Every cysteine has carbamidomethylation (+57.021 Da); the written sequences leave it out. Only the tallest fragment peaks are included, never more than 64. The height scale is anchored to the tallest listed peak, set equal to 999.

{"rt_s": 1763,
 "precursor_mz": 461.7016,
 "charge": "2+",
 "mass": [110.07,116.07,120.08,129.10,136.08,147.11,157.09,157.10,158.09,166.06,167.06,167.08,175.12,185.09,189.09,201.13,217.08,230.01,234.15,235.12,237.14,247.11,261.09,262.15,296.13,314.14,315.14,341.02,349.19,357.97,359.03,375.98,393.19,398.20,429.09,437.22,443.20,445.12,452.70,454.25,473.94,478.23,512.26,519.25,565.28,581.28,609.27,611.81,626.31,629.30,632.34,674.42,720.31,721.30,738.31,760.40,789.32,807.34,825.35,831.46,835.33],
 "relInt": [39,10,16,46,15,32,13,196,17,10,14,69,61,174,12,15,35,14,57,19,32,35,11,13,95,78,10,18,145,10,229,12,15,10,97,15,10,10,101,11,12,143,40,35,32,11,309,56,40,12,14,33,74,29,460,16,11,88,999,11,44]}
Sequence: PSEMESSR 99%
Precursor error: +2.7 ppm | Matched intensity: 72% | Observed mass: 921.389 Da | Order not fixed by the main ion series: none
Peaks accounted for:
| m/z | ion |
|---|---|
| 157.10 | a2 |
| 158.09 | y1-NH3 |
| 167.08 | b2-H2O |
| 175.12 | y1 |
| 185.09 | b2 |
| 189.09 | int SE-CO |
| 217.08 | int SE |
| 261.09 | int EM |
| 262.15 | y2 |
| 296.13 | b3-H2O |
| 314.14 | b3 |
| 349.19 | y3 |
| 452.70 | p-H2O^2+ |
| 478.23 | y4 |
| 609.27 | y5 |
| 720.31 | y6-H2O |
| 738.31 | y6 |
| 807.34 | y7-H2O |
| 825.35 | y7 |

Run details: The sample is from Homo sapiens. The data were collected using HCD fragmentation.